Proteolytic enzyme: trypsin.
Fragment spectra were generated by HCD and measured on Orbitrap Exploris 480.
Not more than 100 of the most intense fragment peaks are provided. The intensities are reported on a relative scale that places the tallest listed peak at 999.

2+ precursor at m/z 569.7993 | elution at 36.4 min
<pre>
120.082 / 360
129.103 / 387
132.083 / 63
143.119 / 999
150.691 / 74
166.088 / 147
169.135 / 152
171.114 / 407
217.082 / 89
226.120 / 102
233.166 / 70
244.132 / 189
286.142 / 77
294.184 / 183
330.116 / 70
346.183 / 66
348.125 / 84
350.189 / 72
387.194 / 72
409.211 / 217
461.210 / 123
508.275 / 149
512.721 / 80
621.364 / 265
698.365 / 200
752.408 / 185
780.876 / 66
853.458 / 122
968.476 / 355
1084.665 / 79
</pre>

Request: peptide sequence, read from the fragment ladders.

The precursor ion at m/z 569.7993 carries charge 2+, so its neutral mass is 1137.584 Da.

We read the y series from the C-terminus, starting from water plus a proton (19.018):
y1 166.088: +147.070 = F
y2 294.184: +128.096 = K
y3 409.211: +115.027 = D
y4 508.275: +99.064 = V
y5 621.364: +113.089 = L/I
y6 752.408: +131.044 = M
y7 853.458: +101.050 = T
y8 968.476: +115.018 = D
Delta (MH+ - last y): 170.12 = a gap (could be A + V, or G + L/I, in either order)

b ions: N-terminus first, starting mass one proton (1.007):
b2 171.114: +170.107 = a gap (could be A + V, or G + L/I, in either order)
b3 286.142: +115.028 = D
b4 387.194: +101.052 = T

What the steps support is <170.107>DTMLVDKF; they leave the rest open. L is written for L/I.

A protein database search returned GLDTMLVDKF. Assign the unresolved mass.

GL accounts for the 170.107 gap (calc. 170.106).
Its calculated mass is 1137.574 Da, and the precursor gives 1137.584.

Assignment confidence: firm, 99%
Fragment assignments: 166.088 y1 | 294.184 y2 | 409.211 y3 | 508.275 y4 | 621.364 y5 | 752.408 y6 | 853.458 y7 | 968.476 y8 | 171.114 b2 | 286.142 b3 | 387.194 b4 | 143.119 a2 | 217.082 DT internal | 244.132 DK internal | 330.116 DTM-18 internal | 346.183 TML internal | 348.125 DTM internal | 461.210 LDTM internal | 120.082 imm F